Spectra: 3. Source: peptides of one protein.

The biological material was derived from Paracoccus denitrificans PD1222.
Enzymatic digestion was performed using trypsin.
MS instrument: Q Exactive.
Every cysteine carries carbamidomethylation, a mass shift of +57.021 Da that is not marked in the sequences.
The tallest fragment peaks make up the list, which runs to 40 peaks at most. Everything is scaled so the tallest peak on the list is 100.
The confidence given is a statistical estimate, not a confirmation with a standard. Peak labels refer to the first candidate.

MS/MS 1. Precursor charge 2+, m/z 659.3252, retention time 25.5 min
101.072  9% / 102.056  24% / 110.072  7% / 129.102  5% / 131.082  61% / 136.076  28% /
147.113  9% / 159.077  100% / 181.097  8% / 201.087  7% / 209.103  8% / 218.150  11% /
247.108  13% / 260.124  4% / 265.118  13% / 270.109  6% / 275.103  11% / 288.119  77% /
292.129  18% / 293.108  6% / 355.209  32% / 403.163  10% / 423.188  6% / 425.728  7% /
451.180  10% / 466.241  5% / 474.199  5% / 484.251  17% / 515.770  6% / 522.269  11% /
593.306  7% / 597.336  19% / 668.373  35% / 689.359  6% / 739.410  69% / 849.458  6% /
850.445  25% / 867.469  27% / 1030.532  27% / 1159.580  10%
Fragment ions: Imm-Q 101.072 | Imm-E 102.056 | Imm-H 110.072 | y1-18 129.102 | a2 131.082 | Imm-Y 136.076 | y1 147.113 | b2 159.077 | AE internal 201.087 | HA internal 209.103 | y2 218.150 | a3 260.124 | b3-18 270.109 | b3 288.119 | YQ internal 292.129 | y3 355.209 | a4 423.188 | y8-17^2+ 425.728 | b4 451.180 | y4-18 466.241 | y4 484.251 | y9^2+ 515.770 | y5 597.336 | y6 668.373 | y7 739.410 | y8-18 849.458 | y8-17 850.445 | y8 867.469 | y9 1030.532 | y10 1159.580
Shortlist:
1. SAEYQAALEHAK [99%]

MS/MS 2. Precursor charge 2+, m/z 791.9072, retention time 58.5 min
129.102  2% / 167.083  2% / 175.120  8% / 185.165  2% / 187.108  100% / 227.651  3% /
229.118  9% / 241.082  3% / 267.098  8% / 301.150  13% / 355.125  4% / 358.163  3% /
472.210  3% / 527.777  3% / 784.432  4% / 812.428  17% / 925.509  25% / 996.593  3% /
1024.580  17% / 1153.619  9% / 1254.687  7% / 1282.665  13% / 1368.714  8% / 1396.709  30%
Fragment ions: y2 187.108 | DL internal 229.118 | y3 301.150 | VEE internal 358.163 | a8 784.432 | b8 812.428 | b9 925.509 | b10 1024.580 | b11 1153.619 | b12 1282.665 | a13 1368.714 | b13 1396.709
Shortlist:
1. GAAERDLVIVEENPA [99%]

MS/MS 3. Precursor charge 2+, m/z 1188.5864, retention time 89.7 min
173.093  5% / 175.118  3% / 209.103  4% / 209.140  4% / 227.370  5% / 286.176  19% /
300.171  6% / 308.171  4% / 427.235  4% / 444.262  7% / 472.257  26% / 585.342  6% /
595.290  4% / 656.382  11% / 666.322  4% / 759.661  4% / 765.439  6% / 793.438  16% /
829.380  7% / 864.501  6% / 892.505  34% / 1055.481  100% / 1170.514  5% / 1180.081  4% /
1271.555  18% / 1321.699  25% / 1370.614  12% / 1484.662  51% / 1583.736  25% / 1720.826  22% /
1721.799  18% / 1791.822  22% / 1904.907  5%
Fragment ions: b2 173.093 | y1 175.118 | AH internal 209.103 | b3 286.176 | LW internal 300.171 | AHV internal 308.171 | a4 444.262 | b4 472.257 | b5 585.342 | y5 595.290 | b6 656.382 | a7 765.439 | b7 793.438 | y7 829.380 | b8 892.505 | y9 1055.481 | y10 1170.514 | parent-17^2+ 1180.081 | y11 1271.555 | b12 1321.699 | y12 1370.614 | y13 1484.662 | y14 1583.736 | y15 1720.826 | y16 1791.822 | y17 1904.907
Shortlist:
1. TALWIAHVNVTDPEAYGEYAR [98%]

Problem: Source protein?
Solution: DUF1330 domain-containing protein (Pden_0599, A1AZL7).

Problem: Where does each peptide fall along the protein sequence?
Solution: TALWIAHVNVTDPEAYGEYAR (2-22), SAEYQAALEHAK (70-81), GAAERDLVIVEENPA (82-96).

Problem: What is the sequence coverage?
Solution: Covered: 48 of 96 residues = 50%.